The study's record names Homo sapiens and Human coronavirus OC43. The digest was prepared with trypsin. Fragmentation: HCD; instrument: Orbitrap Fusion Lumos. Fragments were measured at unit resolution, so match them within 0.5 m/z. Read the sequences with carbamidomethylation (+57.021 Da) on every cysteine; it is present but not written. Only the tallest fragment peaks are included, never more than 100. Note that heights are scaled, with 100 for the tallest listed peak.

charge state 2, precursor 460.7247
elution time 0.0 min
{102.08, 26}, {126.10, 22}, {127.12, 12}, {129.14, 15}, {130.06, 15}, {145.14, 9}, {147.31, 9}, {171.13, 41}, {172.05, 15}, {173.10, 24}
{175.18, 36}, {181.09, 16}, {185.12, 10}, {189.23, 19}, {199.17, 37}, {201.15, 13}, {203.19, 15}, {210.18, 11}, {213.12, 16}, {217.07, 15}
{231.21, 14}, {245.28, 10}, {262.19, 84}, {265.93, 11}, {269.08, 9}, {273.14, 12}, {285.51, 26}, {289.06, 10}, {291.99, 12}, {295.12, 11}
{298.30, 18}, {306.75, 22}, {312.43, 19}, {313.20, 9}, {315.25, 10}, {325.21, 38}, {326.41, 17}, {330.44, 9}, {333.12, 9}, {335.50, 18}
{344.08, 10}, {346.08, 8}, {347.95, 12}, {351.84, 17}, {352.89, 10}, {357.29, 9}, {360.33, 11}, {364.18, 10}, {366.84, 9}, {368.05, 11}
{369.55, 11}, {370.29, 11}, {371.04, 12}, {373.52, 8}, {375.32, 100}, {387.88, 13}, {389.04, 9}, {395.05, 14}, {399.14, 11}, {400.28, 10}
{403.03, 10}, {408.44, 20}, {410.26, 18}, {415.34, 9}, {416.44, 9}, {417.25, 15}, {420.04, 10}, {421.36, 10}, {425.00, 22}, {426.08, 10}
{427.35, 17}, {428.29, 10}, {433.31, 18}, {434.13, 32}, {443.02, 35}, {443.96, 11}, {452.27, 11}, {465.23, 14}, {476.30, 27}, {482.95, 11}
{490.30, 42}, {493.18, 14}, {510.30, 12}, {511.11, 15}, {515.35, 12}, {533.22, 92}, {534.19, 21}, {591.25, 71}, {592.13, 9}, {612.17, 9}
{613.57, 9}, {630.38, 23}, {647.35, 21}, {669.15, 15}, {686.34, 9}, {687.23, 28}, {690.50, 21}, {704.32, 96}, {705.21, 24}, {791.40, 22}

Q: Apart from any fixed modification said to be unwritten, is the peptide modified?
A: No, none to report.

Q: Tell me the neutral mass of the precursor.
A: 919.435 Da, from (m/z − 1.00728) × 2.

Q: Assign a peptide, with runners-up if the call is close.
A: ESGNGTLSR [99%]

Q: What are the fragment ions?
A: 102.08 = a1, 175.18 = y1, 199.17 = b2-H2O, 217.07 = b2, 262.19 = y2, 375.32 = y3, 476.30 = y4, 533.22 = y5, 534.19 = y5 isotope, 647.35 = y6, 704.32 = y7, 705.21 = y7 isotope, 791.40 = y8

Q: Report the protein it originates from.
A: IQ motif and SEC7 domain-containing protein 1 (IQSEC1, Q6DN90, Homo sapiens), residues 896 to 904.

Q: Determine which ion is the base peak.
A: The peak at m/z 375.32 is y3: the last 3 residues (LSR), charge 1+.

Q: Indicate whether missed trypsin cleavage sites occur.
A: No.

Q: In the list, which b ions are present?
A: b2.